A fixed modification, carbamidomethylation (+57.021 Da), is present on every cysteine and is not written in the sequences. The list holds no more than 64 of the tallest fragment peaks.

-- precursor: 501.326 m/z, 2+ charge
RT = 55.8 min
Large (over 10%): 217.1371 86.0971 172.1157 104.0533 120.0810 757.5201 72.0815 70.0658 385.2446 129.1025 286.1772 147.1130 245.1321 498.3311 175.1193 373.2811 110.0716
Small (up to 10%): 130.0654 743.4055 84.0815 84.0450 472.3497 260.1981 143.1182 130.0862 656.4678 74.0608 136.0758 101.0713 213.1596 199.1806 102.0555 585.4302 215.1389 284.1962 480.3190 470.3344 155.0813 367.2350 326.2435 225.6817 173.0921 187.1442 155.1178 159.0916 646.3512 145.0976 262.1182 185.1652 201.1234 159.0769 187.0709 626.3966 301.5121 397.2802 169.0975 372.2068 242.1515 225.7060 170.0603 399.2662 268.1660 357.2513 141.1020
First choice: MITAIVLIK, very high, 99%
Modified residues: none
Monoisotopic mass: 1000.6355 Da
Matched intensity: 63%
Protein: Lrp/AsnC ligand binding domain-containing protein (OGH68_09390, A0ABY6I7F6)
Taxon: Streptomyces peucetius
Order not fixed by the main ion series: M1-I2
Peak identities: 72.0815 [immonium V]; 74.0608 [immonium T]; 84.0815 [immonium K-NH3]; 86.0971 [immonium L/I]; 104.0533 [immonium M]; 129.1025 [y1-H2O]; 130.0862 [y1-NH3]; 145.0976 [int(TA-CO)]; 147.1130 [y1]; 155.0813 [int(TA-H2O)]; 173.0921 [int(TA)]; 185.1652 [int(IV-CO)]; 187.1442 [int(IT-CO)]; 213.1596 [int(IV)]; 215.1389 [int(IT)]; 217.1371 [a2]; 245.1321 [b2]; 260.1981 [y2]; 268.1660 [int(ITA-H2O)]; 284.1962 [int(AIV)]; 286.1772 [int(ITA)]; 326.2435 [int(IVL)]; 373.2811 [y3]; 385.2446 [int(TAIV)]; 397.2802 [int(AIVL)]; 472.3497 [y4]; 585.4302 [y5]; 656.4678 [y6]; 757.5201 [y7]

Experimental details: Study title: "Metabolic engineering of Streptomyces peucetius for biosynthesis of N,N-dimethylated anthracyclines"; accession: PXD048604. Sample from Streptomyces peucetius subsp. caesius. The peptides result from digestion with trypsin. Mass spectrometer Q Exactive HF, fragmentation HCD.